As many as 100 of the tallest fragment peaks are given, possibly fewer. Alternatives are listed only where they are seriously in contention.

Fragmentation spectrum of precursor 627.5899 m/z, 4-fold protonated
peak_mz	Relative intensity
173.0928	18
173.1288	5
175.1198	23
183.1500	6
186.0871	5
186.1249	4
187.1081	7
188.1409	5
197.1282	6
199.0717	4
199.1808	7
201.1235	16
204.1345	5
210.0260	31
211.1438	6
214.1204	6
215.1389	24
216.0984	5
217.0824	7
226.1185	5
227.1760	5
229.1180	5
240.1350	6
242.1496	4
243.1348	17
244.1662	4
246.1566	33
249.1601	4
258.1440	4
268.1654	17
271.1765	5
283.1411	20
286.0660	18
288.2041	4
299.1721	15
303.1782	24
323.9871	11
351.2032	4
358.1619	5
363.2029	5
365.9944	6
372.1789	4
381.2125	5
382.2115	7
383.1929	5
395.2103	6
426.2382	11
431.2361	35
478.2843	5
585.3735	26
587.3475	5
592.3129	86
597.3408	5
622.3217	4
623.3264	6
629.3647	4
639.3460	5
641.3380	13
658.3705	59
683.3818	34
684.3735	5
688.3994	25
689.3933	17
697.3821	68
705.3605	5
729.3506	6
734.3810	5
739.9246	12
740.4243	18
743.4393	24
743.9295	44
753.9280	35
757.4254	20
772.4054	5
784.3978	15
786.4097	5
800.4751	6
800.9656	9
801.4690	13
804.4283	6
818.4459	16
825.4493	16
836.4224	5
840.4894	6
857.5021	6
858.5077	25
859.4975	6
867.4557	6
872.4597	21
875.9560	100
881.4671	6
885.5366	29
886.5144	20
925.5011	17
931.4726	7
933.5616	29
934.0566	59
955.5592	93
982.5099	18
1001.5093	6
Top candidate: AREATEAAIRNPLLEDVNLQGAR (firm, 99%)
PTMs: none
Theoretical neutral mass: 2506.3252 Da
Intensity explained: 39%
Observed mass: 2506.330 Da
Order not fixed by the main ion series: A1-A7, A8-N11, P12-L13
Annotation: 175.12 y1+ | 246.16 y2+ | 299.17 internal-LQG | 303.18 y3+ | 358.16 internal-LED | 395.21 b11+++ | 431.24 y4+ | 592.31 b11++ | 623.33 parent-NH3++++ | 641.34 y6-NH3+ | 658.37 y6+ | 697.38 b13++ | 729.35 b7+ | 753.93 b14++ | 757.43 y7+ | 818.45 b15++ | 867.46 b16-NH3++ | 872.46 y8+ | 875.96 b16++ | 925.50 b17++ | 982.51 b18++ | 1001.51 y9+

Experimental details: The protease here was trypsin. Instrument = Q Exactive HF; fragmentation = HCD.